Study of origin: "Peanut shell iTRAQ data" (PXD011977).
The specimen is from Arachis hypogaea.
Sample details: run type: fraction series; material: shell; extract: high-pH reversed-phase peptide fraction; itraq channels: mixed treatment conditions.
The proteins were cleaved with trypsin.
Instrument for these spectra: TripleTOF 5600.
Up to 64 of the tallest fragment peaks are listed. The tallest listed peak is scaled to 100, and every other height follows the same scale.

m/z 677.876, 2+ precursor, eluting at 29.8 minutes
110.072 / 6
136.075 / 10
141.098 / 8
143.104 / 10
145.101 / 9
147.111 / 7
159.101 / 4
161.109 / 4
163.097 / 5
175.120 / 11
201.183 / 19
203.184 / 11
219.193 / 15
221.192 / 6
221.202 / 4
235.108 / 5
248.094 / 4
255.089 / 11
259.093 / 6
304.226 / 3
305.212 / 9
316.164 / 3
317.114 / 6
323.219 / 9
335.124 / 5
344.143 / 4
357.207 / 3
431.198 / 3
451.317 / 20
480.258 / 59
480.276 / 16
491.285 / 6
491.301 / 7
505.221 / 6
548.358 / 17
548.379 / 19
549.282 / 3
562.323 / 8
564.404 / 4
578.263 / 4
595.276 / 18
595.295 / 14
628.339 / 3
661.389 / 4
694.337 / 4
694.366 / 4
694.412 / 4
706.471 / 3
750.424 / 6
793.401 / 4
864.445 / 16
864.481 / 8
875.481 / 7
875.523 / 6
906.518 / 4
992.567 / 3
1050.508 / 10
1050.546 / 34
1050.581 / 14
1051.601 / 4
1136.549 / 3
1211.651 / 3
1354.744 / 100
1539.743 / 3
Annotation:
595.276 → y5
694.337 → y6
864.445 → y8
491.285 → b1
562.323 → b2
661.389 → b3
875.481 → b5
Leading candidate: [+304.2054]-WAVVN[+0.9840]FSAR (probable)
Molecular formula: C56[13C]7H95N16[15N]O16 | Bonds covered: 5 of 8 | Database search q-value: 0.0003 | Measured neutral mass: 1353.737 Da